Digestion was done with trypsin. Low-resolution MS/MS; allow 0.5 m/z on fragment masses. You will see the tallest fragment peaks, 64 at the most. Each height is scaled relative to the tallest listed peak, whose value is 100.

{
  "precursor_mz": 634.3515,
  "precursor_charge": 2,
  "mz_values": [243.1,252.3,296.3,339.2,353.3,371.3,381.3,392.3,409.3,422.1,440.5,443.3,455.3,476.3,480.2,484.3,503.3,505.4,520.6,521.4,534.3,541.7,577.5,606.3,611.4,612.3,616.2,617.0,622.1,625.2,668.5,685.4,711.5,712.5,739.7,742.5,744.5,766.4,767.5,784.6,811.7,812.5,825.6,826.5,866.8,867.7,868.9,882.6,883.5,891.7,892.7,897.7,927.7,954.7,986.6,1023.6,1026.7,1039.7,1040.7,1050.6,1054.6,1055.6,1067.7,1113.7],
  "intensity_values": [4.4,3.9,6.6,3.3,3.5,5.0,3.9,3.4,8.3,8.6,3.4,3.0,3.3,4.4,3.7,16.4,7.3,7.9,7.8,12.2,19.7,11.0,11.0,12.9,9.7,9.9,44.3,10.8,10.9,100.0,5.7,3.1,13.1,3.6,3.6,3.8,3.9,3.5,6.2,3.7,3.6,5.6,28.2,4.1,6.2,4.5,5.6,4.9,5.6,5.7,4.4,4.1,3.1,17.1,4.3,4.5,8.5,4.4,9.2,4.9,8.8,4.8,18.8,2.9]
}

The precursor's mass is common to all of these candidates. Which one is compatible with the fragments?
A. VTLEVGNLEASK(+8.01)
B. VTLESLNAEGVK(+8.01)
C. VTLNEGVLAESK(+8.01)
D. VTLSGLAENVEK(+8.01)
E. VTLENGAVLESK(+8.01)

The answer is E. Matched b and y ions per candidate: 8 for A, 8 for B, 9 for C, 5 for D and 13 for E.

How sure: 99%
Peak assignments: 371.3 [y3], 484.3 [y4], 711.5 [y7], 825.6 [y8], 954.7 [y9], 1067.7 [y10], 534.3 [y10++], 443.3 [b4], 784.6 [b8], 897.7 [b9], 1026.7 [b10], 1113.7 [b11], 353.3 [y3-H2O], 296.3 [b3-H2O], 668.5 [b7-NH3], 766.4 [b8-H2O], 767.5 [b8-NH3], 625.2 [precursor-H2O++], 712.5 [y7 iso1], 826.5 [y8 iso1]